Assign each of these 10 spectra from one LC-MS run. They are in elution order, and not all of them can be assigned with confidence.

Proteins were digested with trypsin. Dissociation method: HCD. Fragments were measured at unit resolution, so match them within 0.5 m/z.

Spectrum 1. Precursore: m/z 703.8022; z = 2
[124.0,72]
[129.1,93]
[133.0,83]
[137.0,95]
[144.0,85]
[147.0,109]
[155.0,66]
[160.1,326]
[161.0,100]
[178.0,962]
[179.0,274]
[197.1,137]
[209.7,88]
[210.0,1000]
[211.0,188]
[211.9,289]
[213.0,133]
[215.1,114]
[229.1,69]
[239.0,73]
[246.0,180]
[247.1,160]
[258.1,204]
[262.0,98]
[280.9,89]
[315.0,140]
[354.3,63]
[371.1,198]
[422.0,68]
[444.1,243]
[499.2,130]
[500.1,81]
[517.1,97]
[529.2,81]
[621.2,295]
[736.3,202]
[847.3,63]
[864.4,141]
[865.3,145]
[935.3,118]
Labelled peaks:
262.0: y(2) +SR
422.0: y(3) +C(cam)
621.2: y(5) +AQ
736.3: y(6) +D
864.4: y(7) +Q
935.3: y(8) +A
847.3: y(7)-NH3
215.1: a(2)
444.1: a(4)
Likeliest peptide: ELDNAQDAQC(cam)SR
ID confidence: 90%
Order not fixed by the main ion series: E1-N4, A8-Q9, S11-R12

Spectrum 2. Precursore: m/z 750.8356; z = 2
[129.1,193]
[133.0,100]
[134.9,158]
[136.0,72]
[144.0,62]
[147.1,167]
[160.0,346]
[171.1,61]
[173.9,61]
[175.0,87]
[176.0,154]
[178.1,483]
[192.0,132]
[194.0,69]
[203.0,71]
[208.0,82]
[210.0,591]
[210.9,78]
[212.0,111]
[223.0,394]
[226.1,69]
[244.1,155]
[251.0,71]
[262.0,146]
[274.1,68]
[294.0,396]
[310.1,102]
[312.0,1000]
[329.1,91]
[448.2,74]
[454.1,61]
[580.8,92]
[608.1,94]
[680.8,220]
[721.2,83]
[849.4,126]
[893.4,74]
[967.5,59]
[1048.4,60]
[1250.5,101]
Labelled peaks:
147.1: y(1) +K
448.2: y(4) +TEA
608.1: y(5) +C(cam)
721.2: y(6) +L
849.4: y(7) +Q
1048.4: y(9) +AQ
1250.5: y(11) +SD
251.0: b(2) +SY
893.4: b(8)
129.1: y(1)-H2O
329.1: y(3)-H2O
223.0: a(2)
310.1: a(3)
Likeliest peptide: SYSDAQQLC(cam)TEAK
ID confidence: 99%
Order not fixed by the main ion series: S1-Y2, S3-D4, A5-Q6, T10-A12

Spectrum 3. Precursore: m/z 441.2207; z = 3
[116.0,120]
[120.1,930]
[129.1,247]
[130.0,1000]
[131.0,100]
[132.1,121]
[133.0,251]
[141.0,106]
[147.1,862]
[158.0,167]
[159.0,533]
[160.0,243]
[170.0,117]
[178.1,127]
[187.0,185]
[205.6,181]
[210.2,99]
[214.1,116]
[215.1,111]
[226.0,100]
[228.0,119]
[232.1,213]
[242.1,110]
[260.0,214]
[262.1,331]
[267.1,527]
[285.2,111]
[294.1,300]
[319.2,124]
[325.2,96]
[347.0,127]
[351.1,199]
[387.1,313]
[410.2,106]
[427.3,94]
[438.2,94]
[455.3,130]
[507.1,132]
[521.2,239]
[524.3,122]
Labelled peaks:
147.1: y(1) +K
262.1: y(2) +D
521.2: y(4) +C(cam)V
285.2: b(2) +KR
455.3: b(4) +GI
129.1: y(1)-H2O
267.1: b(2)-H2O
325.2: b(3)-NH3
438.2: b(4)-NH3
159.0: imm. W
Likeliest peptide: KRGIC(cam)WC(cam)VDK
ID confidence: 80%
Also possible: KRGLC(cam)WC(cam)VDK (prob. 15%)
The I/L forms fit the peaks equally well.

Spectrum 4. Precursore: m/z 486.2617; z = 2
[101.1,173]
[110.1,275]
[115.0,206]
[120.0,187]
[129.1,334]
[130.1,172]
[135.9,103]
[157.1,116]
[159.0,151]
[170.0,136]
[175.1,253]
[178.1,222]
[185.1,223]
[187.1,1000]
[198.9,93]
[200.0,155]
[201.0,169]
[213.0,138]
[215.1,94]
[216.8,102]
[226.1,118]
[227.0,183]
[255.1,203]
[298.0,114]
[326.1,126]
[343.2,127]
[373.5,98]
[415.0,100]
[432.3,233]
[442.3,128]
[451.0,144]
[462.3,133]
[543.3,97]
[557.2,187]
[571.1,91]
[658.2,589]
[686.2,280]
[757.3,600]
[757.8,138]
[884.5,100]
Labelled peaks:
175.1: y(1) +R
343.2: y(3) +AP
442.3: y(4) +V
557.2: y(5) +D
686.2: y(6) +E
757.3: y(7) +A
215.1: b(2) +TL
415.0: b(4) +AE
157.1: y(1)-H2O
255.1: y(2)-NH3
326.1: y(3)-NH3
187.1: a(2)
Likeliest peptide: TLAEDVAPR
ID confidence: 99%
Order not fixed by the main ion series: T1-L2, A7-P8

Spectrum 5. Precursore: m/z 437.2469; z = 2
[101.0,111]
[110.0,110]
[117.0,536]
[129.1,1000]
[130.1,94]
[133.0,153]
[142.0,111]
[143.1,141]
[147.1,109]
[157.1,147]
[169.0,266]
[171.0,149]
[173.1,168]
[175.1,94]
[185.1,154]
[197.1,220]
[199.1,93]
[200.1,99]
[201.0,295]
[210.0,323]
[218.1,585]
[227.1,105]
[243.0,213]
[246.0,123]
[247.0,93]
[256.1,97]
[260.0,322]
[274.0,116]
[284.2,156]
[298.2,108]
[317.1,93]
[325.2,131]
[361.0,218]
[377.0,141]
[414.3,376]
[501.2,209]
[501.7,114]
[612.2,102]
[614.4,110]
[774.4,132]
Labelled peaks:
218.1: y(2) +KA
317.1: y(3) +V
414.3: y(4) +P
501.2: y(5) +S
614.4: y(6) +L
774.4: y(7) +C(cam)
260.0: b(2) +VC(cam)
200.1: y(2)-H2O
Likeliest peptide: VC(cam)LSPVKA
ID confidence: 99%
Order not fixed by the main ion series: K7-A8

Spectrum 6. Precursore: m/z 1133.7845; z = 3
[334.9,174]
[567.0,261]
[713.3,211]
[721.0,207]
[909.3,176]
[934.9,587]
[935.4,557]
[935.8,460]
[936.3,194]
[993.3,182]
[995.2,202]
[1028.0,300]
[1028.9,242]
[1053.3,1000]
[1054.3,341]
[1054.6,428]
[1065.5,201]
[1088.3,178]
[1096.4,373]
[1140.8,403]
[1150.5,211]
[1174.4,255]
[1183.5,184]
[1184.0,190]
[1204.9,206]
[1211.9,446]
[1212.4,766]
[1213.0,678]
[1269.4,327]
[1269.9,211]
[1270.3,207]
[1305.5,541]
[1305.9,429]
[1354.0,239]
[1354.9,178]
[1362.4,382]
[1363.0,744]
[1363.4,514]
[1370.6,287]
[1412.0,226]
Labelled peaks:
334.9: y(2) +C(cam)R
1053.3: y(8)
713.3: y(11)++ +TRD
934.9: y(15)++
1028.0: y(17)++ +AD
1184.0: y(20)++ +SSH
1212.4: y(21)++ +G
1269.4: y(22)++ +D
1305.5: y(23)++ +A
1363.0: y(24)++ +D
1412.0: y(25)++ +V
995.2: y(26)+++ +C(cam)
1150.5: y(9)-H2O
1096.4: y(18)++ or y(29)+++
1174.4: b(22)++ or y(20)-H2O++
1054.3: y(8) isotope
Likeliest peptide: LSTDC(cam)VDADGSSHADGAEWTRDPC(cam)TAC(cam)EC(cam)R
ID confidence: 90%
Order not fixed by the main ion series: L1-D4, S11-H13, A14-D15, G16-W19, T20-D22, P23-E28, C29-R30

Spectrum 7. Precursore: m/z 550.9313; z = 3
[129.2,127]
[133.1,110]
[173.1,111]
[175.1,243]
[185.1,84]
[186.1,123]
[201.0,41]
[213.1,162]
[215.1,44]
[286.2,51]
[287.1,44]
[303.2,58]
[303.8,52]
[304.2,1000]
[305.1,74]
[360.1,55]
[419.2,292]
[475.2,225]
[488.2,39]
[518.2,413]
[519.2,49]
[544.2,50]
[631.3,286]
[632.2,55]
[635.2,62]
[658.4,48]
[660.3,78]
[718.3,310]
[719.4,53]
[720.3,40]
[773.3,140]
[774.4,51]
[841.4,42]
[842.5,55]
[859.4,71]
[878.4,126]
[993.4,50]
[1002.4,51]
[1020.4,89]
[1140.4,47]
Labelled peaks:
175.1: y(1) +R
304.2: y(2) +E
419.2: y(3) +D
518.2: y(4) +V
631.3: y(5) +L
718.3: y(6) +S
878.4: y(7) +C(cam)
993.4: y(8) +D
1140.4: y(9) +F
658.4: b(6)
773.3: b(7) +D
1020.4: b(9) +C(cam)S
286.2: y(2)-H2O
1002.4: b(9)-H2O
519.2: y(4) isotope
632.2: y(5) isotope
719.4: y(6) isotope
774.4: b(7) isotope
Likeliest peptide: LGKPDFDC(cam)SLVDER
ID confidence: 99%
Order not fixed by the main ion series: L1-D5

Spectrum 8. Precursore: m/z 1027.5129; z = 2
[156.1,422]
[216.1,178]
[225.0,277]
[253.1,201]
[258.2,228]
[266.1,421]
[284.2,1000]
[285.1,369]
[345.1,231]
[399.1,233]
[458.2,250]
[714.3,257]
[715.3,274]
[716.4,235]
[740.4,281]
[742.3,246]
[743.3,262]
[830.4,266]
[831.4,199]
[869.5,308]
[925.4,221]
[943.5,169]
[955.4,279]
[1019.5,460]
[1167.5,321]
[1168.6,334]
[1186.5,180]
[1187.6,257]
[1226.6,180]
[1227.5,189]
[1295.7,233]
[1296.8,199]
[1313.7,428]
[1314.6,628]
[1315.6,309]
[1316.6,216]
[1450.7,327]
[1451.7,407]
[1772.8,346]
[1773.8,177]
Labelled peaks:
284.2: y(2) +HK
399.1: y(3) +D
740.4: y(6) +LDL
458.2: b(4)
742.3: b(6) +FH
1186.5: b(10)
1314.6: b(11) +K
266.1: y(2)-H2O
1295.7: y(11)-NH3
925.4: b(8)-NH3
1168.6: b(10)-H2O
714.3: a(6)
1019.5: parent-NH3++
1296.8: y(11)-NH3 isotope
1315.6: b(11) isotope
Likeliest peptide: LSQEFHSLEDKLDLDHK
ID confidence: 90%
Order not fixed by the main ion series: L1-E4, F5-H6, S7-D10, L12-L14, H16-K17

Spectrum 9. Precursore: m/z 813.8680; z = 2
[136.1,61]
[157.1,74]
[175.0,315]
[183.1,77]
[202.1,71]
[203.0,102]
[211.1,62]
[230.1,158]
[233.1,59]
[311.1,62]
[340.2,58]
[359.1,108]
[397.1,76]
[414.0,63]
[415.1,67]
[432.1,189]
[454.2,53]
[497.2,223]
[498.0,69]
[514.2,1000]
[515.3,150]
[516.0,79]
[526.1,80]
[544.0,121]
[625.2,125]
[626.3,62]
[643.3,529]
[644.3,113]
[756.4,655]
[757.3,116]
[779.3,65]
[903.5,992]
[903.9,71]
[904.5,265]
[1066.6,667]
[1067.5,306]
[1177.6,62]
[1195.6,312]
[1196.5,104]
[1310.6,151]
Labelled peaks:
514.2: y(4)
643.3: y(5) +E
756.4: y(6) +I
903.5: y(7) +F
1066.6: y(8) +Y
1195.6: y(9) +E
1310.6: y(10) +D
203.0: b(2) +SD
432.1: b(4) +ND
157.1: y(1)-H2O
497.2: y(4)-NH3
625.2: y(5)-H2O
1177.6: y(9)-H2O
414.0: b(4)-H2O
415.1: b(4)-NH3
544.0: b(5)-NH3
175.0: y(1) or a(2)
136.1: imm. Y
498.0: y(4)-NH3 isotope
515.3: y(4) isotope
644.3: y(5) isotope
757.3: y(6) isotope
1067.5: y(8) isotope
1196.5: y(9) isotope
Likeliest peptide: SDNDEYFIEPLER
ID confidence: 99%
Order not fixed by the main ion series: S1-D2, P10-R13

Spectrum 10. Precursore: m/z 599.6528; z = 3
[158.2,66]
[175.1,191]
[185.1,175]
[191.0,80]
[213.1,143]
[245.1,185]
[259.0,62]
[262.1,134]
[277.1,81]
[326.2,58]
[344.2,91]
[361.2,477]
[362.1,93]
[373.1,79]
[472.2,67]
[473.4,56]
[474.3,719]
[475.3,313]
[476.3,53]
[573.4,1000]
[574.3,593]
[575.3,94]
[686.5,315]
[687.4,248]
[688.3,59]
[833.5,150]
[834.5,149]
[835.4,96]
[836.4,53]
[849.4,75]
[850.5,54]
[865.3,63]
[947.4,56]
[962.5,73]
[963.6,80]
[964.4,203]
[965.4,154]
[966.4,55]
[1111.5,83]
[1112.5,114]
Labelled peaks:
175.1: y(1) +R
262.1: y(2) +S
361.2: y(3) +V
474.3: y(4) +L
573.4: y(5) +V
686.5: y(6) +I
833.5: y(7) +F
962.5: y(8) +E
373.1: b(3) +DKE
472.2: b(4) +V
964.4: b(8)
1111.5: b(9) +F
158.2: y(1)-NH3
245.1: y(2)-NH3
344.2: y(3)-NH3
947.4: b(8)-NH3
362.1: y(3) isotope
475.3: y(4) isotope
965.4: b(8) isotope
Likeliest peptide: DKEVSFEEFIVLVSR
ID confidence: 99%
Order not fixed by the main ion series: D1-E3, S5-E7